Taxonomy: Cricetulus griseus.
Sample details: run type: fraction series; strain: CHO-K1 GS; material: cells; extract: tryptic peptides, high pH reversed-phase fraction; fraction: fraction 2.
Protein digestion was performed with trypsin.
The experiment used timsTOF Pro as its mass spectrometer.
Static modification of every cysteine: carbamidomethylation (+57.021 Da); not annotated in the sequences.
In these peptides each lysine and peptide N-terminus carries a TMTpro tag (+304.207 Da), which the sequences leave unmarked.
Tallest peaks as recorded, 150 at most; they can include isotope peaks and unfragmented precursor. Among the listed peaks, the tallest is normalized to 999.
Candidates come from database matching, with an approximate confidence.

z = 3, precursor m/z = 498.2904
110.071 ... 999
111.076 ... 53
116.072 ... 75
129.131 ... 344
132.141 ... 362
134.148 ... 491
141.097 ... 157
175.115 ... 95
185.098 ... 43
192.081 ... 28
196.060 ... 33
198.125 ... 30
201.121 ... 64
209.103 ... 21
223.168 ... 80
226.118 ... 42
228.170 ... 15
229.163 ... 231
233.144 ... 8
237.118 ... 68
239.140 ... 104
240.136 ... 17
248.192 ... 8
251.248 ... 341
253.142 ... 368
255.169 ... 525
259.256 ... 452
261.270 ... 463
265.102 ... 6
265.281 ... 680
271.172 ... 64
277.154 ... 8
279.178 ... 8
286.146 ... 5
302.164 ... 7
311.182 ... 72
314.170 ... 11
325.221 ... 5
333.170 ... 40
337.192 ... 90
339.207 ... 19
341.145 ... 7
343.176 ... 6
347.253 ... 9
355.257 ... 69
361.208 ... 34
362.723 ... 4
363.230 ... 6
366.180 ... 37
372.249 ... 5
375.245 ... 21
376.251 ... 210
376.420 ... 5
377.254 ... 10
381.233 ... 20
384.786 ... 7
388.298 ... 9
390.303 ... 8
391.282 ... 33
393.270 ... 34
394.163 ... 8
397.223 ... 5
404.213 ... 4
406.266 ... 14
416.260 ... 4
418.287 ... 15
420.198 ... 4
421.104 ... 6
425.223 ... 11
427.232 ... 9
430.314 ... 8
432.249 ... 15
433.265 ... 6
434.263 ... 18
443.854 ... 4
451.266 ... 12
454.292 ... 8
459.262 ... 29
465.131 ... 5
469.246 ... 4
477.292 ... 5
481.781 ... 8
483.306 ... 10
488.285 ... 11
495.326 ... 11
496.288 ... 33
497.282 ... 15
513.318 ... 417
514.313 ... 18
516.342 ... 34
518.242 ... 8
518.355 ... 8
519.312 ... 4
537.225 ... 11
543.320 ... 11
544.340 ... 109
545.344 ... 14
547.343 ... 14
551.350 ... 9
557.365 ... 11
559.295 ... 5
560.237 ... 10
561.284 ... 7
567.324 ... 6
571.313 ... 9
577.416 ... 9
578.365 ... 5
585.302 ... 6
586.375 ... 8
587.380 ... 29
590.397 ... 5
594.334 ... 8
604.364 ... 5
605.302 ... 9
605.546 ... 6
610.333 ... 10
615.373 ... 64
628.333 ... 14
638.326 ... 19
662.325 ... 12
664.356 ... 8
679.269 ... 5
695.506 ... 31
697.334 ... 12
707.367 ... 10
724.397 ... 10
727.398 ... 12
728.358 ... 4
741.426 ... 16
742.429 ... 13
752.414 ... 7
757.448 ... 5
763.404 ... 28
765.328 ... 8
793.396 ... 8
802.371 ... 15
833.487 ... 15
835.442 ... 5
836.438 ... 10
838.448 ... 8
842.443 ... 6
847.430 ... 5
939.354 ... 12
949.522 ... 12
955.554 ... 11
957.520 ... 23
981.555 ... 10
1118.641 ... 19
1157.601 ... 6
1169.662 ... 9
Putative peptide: APAAHLDPQLR
Match probability: 0.99
Next best: n/a
Modified residues: only the fixed ones
Error: +0.7 ppm
Protein match: Pyruvate carboxylase (Pc, A0A8C2LM04)
Position in protein: 279-289
Peak identities:
imm H: 110.071
imm H iso1: 111.076
tag reporter: 129.131
tag reporter: 132.141
tag reporter: 134.148
internal PAA: 240.136
y2-NH3: 271.172
internal DPQ: 341.145
b1: 376.251
b1 iso1: 377.254
y3: 416.260
b6²⁺: 433.265
y4-NH3: 496.288
y4: 513.318
a3: 516.342
b3: 544.340
b3 iso1: 545.344
a4: 587.380
b9-H2O²⁺: 594.334
internal PAAHLD: 605.302
y5-H2O: 610.333
b4: 615.373
y5: 628.333
y6-NH3: 724.397
y6: 741.426
y6 iso1: 742.429
y8: 949.522